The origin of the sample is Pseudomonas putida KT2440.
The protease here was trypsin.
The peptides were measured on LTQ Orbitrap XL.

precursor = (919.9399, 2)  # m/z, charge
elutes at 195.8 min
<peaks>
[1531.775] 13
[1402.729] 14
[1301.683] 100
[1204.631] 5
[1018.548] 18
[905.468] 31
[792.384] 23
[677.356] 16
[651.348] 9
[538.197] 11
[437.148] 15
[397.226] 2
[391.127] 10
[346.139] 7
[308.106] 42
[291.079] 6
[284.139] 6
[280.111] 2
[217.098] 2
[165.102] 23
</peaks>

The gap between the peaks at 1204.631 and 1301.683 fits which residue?
The separation is 97.052, consistent with proline (P) at residue mass 97.053.

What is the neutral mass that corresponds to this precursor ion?
Result 1837.865 Da; calc: (m/z − 1.00728) × 2.

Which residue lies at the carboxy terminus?
Arginine (R).

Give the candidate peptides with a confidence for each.
FC[+57.0215]ETPWLLDSTNSLR
Probability correct: 85%
Alternative assignments: FC[+57.0215]ETPWLLDTSNSLR [5%]
More than one peptide fits the precursor and some of the fragments.

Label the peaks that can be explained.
[(280.11, "a2"), (284.14, "internal PW"), (308.11, "b2"), (391.13, "internal C[+57.0215]ET"), (397.23, "internal PWL"), (437.15, "b3"), (538.20, "b4"), (651.35, "y11^2"), (677.36, "y6"), (792.38, "y7"), (905.47, "y8"), (1018.55, "y9"), (1204.63, "y10"), (1301.68, "y11"), (1402.73, "y12"), (1531.78, "y13")]

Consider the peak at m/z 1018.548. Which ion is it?
The peak at m/z 1018.548 is assigned to y9, which represents the last 9 residues (LLDSTNSLR), charge 1+.

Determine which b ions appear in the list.
b2, b3 and b4.

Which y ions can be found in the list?
y6, y7, y8, y9, y10, y11, y12 and y13.

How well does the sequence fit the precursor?
The expected m/z is 919.9407, making the error -0.9 ppm.